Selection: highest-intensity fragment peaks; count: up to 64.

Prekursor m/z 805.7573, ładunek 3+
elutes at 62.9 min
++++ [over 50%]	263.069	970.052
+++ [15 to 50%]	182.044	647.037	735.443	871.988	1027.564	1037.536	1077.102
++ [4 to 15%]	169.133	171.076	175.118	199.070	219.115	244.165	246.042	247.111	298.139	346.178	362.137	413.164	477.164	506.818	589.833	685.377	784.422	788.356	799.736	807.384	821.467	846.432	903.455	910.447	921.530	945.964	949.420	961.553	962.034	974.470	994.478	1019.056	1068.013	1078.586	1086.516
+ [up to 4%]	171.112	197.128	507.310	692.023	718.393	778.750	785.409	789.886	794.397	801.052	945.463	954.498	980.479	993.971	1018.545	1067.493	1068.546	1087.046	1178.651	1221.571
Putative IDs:
1) DM(+15.99)VDPVTGDKLTDRDIIVLQR - 0.90
Monoisotopic mass: 2414.2475 Da
Error: +1.1 ppm
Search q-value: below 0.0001
Protein match: Nitric oxide synthase-interacting protein (NOSIP, Q9Y314)
Protein's organism: Homo sapiens
Precursor neutral mass: 2414.250 Da
Residues whose order the peaks leave open: D1-M2, G8-D9, K10-D13, R14-Q20
Peak assignments:
* 175.118 = y_1
* 506.818 = y_8++
* 735.443 = y_12++
* 821.467 = y_14++
* 871.988 = y_15++
* 921.530 = y_16++
* 970.052 = y_17++
* 1027.564 = y_18++
* 685.377 = y_18+++
* 1077.102 = y_19++
* 263.069 = b_2
* 362.137 = b_3
* 477.164 = b_4
* 1019.056 = y_18-NH3++
* 199.070 = b_2-CH4SO
* 298.139 = b_3-CH4SO
* 413.164 = b_4-CH4SO
* 784.422 = p-CH4SO+++
* 169.133 = int(PV-CO)
* 197.128 = int(PV)
* 219.115 = int(M(+15.99)V-CO)
* 247.111 = int(M(+15.99)V)

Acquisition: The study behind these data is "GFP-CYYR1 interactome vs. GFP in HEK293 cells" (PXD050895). The sample was sourced from Homo sapiens. Sample conditions: strain: HEK293; material: cell lysate; extract: GFP-Trap affinity pull-down. Proteolysis: trypsin. Peptides were fragmented with HCD and the spectra were recorded on Q Exactive HF-X.